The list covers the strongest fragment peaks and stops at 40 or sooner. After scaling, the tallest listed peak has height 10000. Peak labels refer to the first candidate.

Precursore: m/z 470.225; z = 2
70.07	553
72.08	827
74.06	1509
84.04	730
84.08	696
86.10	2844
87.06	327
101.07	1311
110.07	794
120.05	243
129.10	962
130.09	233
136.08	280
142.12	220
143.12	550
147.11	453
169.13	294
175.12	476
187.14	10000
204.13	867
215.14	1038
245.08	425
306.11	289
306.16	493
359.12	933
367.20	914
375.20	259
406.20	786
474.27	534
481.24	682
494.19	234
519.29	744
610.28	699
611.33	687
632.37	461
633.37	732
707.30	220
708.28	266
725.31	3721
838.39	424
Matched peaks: 147.11 (y1 +K) | 204.13 (y2 +G) | 367.20 (y3 +Y) | 481.24 (y4 +N) | 610.28 (y5 +E) | 725.31 (y6 +D) | 838.39 (y7 +L) | 215.14 (b2 +TL) | 129.10 (y1-H2O) | 130.09 (y1-NH3) | 707.30 (y6-H2O) | 708.28 (y6-NH3) | 74.06 (a1) | 187.14 (a2) | 245.08 (int DE) | 359.12 (int DEN) | 84.04 (imm(E-H2O)) | 84.08 (imm(K-NH3)) | 86.10 (imm(L/I)) | 87.06 (imm(N)) | 136.08 (imm(Y))
Peptide: TLDENYGK (confidence 99%)
PTMs: none
Molecular formula: C40H62N10O16
Matched intensity: 73%
Backbone bonds with an ion: 7 of 7
Protein match: Farnesyl pyrophosphate synthase (ERG20, P08524)
Residues: 282-289
Protein's organism: Saccharomyces cerevisiae
Neutral mass: 938.435 Da
Order taken from the database: none

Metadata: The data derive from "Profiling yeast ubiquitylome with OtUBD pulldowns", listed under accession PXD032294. Source organism: Saccharomyces cerevisiae. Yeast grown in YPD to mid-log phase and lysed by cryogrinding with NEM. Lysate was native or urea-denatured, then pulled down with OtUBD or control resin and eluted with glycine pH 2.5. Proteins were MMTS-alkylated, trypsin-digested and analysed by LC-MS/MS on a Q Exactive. Sample conditions: material: whole cell lysate, affinity pulldown eluate; medium: YPD; time: mid-exponential phase. The proteins were cleaved with trypsin. Tandem mass spectra were obtained on Q Exactive.